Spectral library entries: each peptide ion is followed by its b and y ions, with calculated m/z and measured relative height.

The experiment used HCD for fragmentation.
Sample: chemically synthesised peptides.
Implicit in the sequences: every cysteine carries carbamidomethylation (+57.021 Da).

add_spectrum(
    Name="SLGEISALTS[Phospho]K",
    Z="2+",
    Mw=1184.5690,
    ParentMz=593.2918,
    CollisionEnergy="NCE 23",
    mass=np.array([147.113, 201.123, 258.145, 314.111, 387.187, 400.202, 415.159, 493.234, 500.271, 528.243, 549.776, 587.304, 599.280, 658.341, 686.312, 771.425, 799.396, 928.439, 985.460]),
    abundance=np.array([2, 49, 9, 3, 25, 1, 4, 8, 14, 6, 5, 4, 11, 2, 44, 2, 32, 7, 100]),
    label=["y1", "b2", "b3", "y2", "b4", "y7++", "y3", "y9++", "b5", "y4", "y10++", "b6", "y5", "b7", "y6", "b8", "y7", "y8", "y9"]
)

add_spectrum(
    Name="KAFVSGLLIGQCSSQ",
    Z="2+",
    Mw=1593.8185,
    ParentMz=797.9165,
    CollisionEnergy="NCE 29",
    mass=np.array([147.076, 200.139, 234.108, 321.140, 347.208, 408.753, 446.276, 465.295, 481.171, 493.805, 533.308, 557.835, 590.330, 609.230, 637.850, 666.251, 703.414, 779.335, 816.498, 892.419, 929.582, 986.603, 1005.503, 1062.525, 1114.662, 1149.557, 1248.625, 1274.693, 1361.725, 1448.757]),
    abundance=np.array([57, 4, 60, 18, 9, 2, 29, 4, 53, 1, 10, 4, 6, 7, 9, 55, 40, 32, 70, 19, 100, 11, 2, 3, 28, 6, 1, 14, 10, 6]),
    label=["y1", "b2", "y2", "y3", "b3", "b8++", "b4", "b9++", "y4", "b10++", "b5", "b11++", "b6", "y5", "b12++", "y6", "b7", "y7", "b8", "y8", "b9", "b10", "y9", "y10", "b11", "y11", "y12", "b12", "b13", "b14"]
)

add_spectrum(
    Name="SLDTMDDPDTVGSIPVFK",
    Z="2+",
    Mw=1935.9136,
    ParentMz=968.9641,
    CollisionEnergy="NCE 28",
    mass=np.array([147.113, 201.123, 294.181, 316.150, 393.250, 417.198, 490.302, 548.238, 580.322, 603.386, 663.265, 690.419, 747.440, 778.292, 811.393, 846.508, 875.345, 947.556, 990.372, 1062.583, 1091.420, 1159.636, 1190.488, 1274.663, 1389.690, 1447.626, 1520.730]),
    abundance=np.array([3, 10, 17, 12, 2, 18, 100, 5, 3, 7, 8, 4, 36, 13, 2, 8, 3, 7, 4, 4, 3, 60, 6, 16, 21, 2, 6]),
    label=["y1", "b2", "y2", "b3", "y3", "b4", "y4", "b5", "y11++", "y5", "b6", "y6", "y7", "b7", "y15++", "y8", "b8", "y9", "b9", "y10", "b10", "y11", "b11", "y12", "y13", "b14", "y14"]
)

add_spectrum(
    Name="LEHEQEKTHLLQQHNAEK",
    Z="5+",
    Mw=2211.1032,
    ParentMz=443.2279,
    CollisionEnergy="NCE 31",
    mass=np.array([147.113, 243.134, 276.155, 299.651, 347.193, 380.193, 406.551, 415.879, 427.709, 440.234, 461.235, 482.932, 484.251, 509.235, 540.793, 566.773, 598.294, 609.323, 611.646, 622.647, 623.315, 659.847, 679.857, 726.353, 743.886, 788.416, 854.411, 967.496, 1080.580]),
    abundance=np.array([96, 33, 33, 40, 42, 34, 36, 6, 19, 15, 100, 5, 62, 7, 28, 55, 64, 65, 20, 11, 46, 20, 26, 36, 15, 15, 28, 26, 7]),
    label=["y1", "b2", "y2", "y5++", "y3", "b3", "y10+++", "b10+++", "y7++", "y11+++", "y4", "y12+++", "y8++", "b4", "y9++", "b9++", "y5", "y10++", "y15+++", "b15+++", "b10++", "y11++", "b11++", "y6", "b12++", "y13++", "y7", "y8", "y9"]
)

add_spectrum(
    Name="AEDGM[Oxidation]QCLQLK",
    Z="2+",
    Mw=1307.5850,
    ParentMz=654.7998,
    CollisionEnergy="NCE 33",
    mass=np.array([147.113, 201.087, 260.197, 316.114, 373.135, 388.255, 468.736, 497.246, 501.340, 520.171, 554.760, 648.229, 661.370, 789.429, 808.260, 921.344, 936.464, 993.486, 1049.403, 1108.513]),
    abundance=np.array([72, 100, 56, 18, 10, 35, 12, 3, 29, 5, 4, 7, 51, 47, 3, 5, 12, 27, 3, 57]),
    label=["y1", "b2", "y2", "b3", "b4", "y3", "y7++", "y8++", "y4", "b5", "y9++", "b6", "y5", "y6", "b7", "b8", "y7", "y8", "b9", "y9"]
)

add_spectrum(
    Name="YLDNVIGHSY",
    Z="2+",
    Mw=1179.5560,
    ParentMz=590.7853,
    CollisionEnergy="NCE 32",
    mass=np.array([182.081, 269.113, 277.155, 338.177, 392.182, 395.198, 406.172, 463.194, 500.248, 506.225, 509.254, 576.278, 605.293, 675.346, 718.377, 789.389, 904.416, 912.457, 999.489, 1017.500]),
    abundance=np.array([16, 13, 45, 3, 23, 17, 51, 84, 2, 11, 2, 78, 15, 19, 1, 25, 100, 1, 5, 19]),
    label=["y1", "y2", "b2", "y6++", "b3", "y7++", "y3", "y4", "b9++", "b4", "y9++", "y5", "b5", "y6", "b6", "y7", "y8", "b8", "b9", "y9"]
)

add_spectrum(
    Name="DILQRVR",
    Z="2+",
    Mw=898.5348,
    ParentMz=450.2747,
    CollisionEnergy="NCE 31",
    mass=np.array([175.119, 229.118, 274.187, 279.677, 336.219, 342.202, 392.761, 430.288, 558.347, 626.362, 671.431, 725.430]),
    abundance=np.array([27, 21, 8, 3, 16, 3, 100, 3, 8, 14, 10, 5]),
    label=["y1", "b2", "y2", "y4++", "y5++", "b3", "y6++", "y3", "y4", "b5", "y5", "b6"]
)